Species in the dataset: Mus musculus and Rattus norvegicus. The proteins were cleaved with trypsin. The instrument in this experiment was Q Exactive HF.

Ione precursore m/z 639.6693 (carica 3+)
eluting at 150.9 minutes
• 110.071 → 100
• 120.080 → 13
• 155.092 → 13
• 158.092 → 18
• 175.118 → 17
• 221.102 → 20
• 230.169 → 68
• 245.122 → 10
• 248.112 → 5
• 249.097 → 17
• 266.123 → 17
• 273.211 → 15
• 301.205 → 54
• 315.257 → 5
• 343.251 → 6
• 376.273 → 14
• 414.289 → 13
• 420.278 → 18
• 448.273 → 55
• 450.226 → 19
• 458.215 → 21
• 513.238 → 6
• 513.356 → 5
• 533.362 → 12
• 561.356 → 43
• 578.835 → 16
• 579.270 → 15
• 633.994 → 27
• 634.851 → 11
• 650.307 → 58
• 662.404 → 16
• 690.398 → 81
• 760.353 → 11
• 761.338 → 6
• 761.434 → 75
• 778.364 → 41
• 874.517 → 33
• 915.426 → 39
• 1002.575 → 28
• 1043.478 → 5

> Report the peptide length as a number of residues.
Its length is 15 residues.

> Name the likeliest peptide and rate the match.
(tmt)-AFLEALQHQAETSSR (prob. 99%)

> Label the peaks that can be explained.
110.07 imm. H | 690.40 b4 | 761.43 b5 | 230.17 whole tag | 650.31 y6 | 448.27 b2 | 301.21 b1 | 561.36 b3 | 778.36 y7 | 915.43 y8 | 874.52 b6 | 1002.58 b7 | 633.99 prec-NH3+++ | 458.22 y8++ | 450.23 y4 | 158.09 y1-NH3 | 420.28 a2 | 175.12 y1 | 266.12 QH internal | 662.40 a4 | 273.21 a1 | 579.27 y5 | 120.08 imm. F | 533.36 a3 | 760.35 y7-H2O | 245.12 y2-NH3 | 761.34 y7-NH3 | 513.24 y9-H2O++ | 1043.48 y9

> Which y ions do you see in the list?
y1, y4, y5, y6, y7, y8 and y9.

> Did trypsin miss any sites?
It has none.

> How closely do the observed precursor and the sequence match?
The calculated m/z equals 639.6724; accordingly, the error equals -4.9 ppm.